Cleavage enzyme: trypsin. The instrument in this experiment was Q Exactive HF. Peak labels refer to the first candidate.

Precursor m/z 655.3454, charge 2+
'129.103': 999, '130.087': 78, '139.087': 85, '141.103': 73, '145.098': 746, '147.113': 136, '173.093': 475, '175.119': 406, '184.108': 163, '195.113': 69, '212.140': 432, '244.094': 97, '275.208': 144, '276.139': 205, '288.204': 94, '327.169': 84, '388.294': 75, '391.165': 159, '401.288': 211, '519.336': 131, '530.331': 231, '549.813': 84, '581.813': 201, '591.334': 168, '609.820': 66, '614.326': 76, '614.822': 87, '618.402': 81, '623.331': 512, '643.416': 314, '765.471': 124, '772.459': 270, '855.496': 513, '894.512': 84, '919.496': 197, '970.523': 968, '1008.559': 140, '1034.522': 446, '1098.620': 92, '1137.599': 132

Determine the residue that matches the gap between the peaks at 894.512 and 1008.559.
The interval measures 114.047 and matches asparagine (N), residue mass 114.043.

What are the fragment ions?
147.11 y1 +K
275.21 y2 +K
388.29 y3 +L
519.34 y4 +M
618.40 y5 +V
765.47 y6 +F
894.51 y7 +E
1008.56 y8 +N
1137.60 y9 +E
173.09 b2 +TA
129.10 y1-H2O
130.09 y1-NH3
145.10 a2
391.17 NEF internal

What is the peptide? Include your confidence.
TAENEFVMLKK
Conf.: high

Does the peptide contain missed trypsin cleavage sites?
Missed cleavage count: 1; located after K10.

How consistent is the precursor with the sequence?
Error in ppm: +1.1 (calculated m/z 655.3447).

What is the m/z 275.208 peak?
The peak at m/z 275.208 is assigned to y2, which represents the last 2 residues (KK), charge 1+.